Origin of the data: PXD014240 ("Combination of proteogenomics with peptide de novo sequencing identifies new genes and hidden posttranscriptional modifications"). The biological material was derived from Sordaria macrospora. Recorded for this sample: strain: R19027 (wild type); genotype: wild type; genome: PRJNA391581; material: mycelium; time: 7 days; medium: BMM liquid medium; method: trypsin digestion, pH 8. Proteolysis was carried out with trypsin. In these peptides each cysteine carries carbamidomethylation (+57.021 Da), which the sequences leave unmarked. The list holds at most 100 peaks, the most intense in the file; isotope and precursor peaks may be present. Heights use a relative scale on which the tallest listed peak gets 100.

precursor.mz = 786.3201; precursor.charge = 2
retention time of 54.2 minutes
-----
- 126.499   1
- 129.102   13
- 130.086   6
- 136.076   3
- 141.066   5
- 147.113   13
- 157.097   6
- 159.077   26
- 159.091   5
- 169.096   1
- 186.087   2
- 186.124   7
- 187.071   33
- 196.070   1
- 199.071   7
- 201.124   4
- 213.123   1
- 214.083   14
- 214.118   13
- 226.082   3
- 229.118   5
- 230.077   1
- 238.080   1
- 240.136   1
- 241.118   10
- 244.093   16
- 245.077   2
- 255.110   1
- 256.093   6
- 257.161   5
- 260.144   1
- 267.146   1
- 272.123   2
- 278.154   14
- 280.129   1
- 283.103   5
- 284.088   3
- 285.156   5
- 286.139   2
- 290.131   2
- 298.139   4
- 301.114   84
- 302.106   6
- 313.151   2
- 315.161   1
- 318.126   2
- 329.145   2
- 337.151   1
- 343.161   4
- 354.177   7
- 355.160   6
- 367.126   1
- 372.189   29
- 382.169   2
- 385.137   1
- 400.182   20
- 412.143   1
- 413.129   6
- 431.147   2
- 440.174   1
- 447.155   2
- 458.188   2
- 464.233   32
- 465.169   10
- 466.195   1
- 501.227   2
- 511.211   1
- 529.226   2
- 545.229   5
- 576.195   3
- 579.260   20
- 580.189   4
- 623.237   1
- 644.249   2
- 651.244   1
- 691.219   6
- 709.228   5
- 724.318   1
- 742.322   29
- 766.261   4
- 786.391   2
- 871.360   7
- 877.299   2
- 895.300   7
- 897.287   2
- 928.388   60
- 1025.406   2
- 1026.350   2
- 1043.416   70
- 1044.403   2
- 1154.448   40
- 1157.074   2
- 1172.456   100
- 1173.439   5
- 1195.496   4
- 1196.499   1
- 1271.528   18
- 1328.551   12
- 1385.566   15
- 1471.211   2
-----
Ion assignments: 147.113 = y1 +K; 278.154 = y2 +M; 464.233 = y3 +W; 579.260 = y4 +D; 742.322 = y5 +Y; 871.360 = y6 +E; 928.388 = y7 +G; 1043.416 = y8 +D; 1172.456 = y9 +E; 1271.528 = y10 +V; 1328.551 = y11 +G; 1385.566 = y12 +G; 187.071 = b2 +DA; 244.093 = b3 +G; 301.114 = b4 +G; 400.182 = b5 +V; 529.226 = b6 +E; 644.249 = b7 +D; 129.102 = y1-H2O; 130.086 = y1-NH3; 260.144 = y2-H2O; 724.318 = y5-H2O; 1025.406 = y8-H2O; 1154.448 = y9-H2O; 226.082 = b3-H2O; 283.103 = b4-H2O; 382.169 = b5-H2O; 511.211 = b6-H2O; 159.077 = a2; 372.189 = a5; 501.227 = a6; 157.097 = GV internal; 186.087 = AGG internal; 201.124 = VE-CO internal; 214.118 = GGV internal; 229.118 = VE internal; 245.077 = ED internal; 285.156 = AGGV internal; 286.139 = GVE internal; 290.131 = WM-CO internal; 318.126 = WM internal; 343.161 = GGVE internal; 136.076 = Y immonium; 159.091 = W immonium
Best hit: DAGGVEDGEYDWMK - very strong
PTMs: none
Formula: C67H94N16O26S
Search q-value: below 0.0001
Protein match: non-specific serine/threonine protein kinase (SMACR_06180, A0A8S8ZRN2)
Protein positions: 286-299
Species: Sordaria macrospora
Stretches of unproven order: D1-A2